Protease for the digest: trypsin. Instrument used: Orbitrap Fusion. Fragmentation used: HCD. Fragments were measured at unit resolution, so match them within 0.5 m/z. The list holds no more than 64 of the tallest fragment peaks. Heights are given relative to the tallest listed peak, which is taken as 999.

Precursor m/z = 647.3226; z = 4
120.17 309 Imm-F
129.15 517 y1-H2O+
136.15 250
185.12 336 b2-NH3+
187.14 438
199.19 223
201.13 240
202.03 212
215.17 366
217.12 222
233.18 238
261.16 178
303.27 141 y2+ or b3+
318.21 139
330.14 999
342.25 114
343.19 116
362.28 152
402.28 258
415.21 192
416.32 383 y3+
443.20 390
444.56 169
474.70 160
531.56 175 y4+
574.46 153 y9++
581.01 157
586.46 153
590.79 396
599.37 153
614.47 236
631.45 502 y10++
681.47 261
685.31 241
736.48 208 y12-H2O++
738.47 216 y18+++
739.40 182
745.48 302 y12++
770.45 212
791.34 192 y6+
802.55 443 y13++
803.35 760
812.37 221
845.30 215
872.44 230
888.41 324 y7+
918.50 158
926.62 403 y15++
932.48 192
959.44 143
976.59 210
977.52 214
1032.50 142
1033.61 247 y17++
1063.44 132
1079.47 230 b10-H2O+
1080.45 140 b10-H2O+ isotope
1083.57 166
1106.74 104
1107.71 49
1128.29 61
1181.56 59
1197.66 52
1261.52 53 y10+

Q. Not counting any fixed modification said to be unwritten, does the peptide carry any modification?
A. Yes. To report: oxidation on M5 and oxidation on M18.

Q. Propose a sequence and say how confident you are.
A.
  NSTAM[+15.9949]LTTFNEVNMKPIM[+15.9949]DLRK 90%
  NSTAM[+15.9949]LTTFNEVNM[+15.9949]KPIMDLRK 5%
The site of the modification is ambiguous.

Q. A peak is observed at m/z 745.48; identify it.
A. Ion y12++ is the peak at m/z 745.48: the last 12 residues (EVNMKPIMDLRK), charge 2+.

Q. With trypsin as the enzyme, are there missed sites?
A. It contains 1, located after R21.

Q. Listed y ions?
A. y3, y4, y6, y7, y9, y10, y12, y13, y15, y17 and y18.